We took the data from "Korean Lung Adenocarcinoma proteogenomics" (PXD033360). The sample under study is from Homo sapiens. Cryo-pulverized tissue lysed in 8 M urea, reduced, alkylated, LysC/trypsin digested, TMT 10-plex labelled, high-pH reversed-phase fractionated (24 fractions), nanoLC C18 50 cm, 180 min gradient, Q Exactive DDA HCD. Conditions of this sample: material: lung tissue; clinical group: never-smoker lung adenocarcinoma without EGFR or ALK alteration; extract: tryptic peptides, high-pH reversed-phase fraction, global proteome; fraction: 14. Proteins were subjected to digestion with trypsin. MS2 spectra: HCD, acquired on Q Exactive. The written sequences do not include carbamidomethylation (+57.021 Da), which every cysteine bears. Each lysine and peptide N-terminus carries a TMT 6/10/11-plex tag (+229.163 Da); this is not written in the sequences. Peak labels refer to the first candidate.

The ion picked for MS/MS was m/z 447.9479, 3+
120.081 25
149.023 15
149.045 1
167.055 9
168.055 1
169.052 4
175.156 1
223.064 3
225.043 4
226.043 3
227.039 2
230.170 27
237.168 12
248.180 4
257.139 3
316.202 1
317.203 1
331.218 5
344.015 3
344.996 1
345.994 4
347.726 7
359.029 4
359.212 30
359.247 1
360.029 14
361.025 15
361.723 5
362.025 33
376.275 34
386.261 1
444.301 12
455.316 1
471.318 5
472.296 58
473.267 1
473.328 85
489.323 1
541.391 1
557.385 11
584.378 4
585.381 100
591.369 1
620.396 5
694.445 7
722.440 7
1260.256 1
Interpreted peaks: {"y1": 376.275, "y2": 473.328, "y2 2+": 237.168, "y3": 620.396, "b1": 359.212, "b2": 472.296, "b3": 585.381, "b4": 722.440, "b4 2+": 361.723, "y1-NH3": 359.247, "y2-H2O": 455.316, "a1": 331.218, "a2": 444.301, "a3": 557.385, "a4": 694.445, "imm. F": 120.081, "tag ion": 230.170}
Proposed sequence: EILHFPK
Match confidence: fairly high
Other candidates: ELLHFPK - very low
Mass alone cannot separate the I and L versions.
Mods: only the fixed ones
Calculated monoisotopic mass: 1340.8222 Da
Error: -0.2 ppm
Explained intensity: 74%
Bonds covered: 6 of 6
Order not fixed by the main ion series: none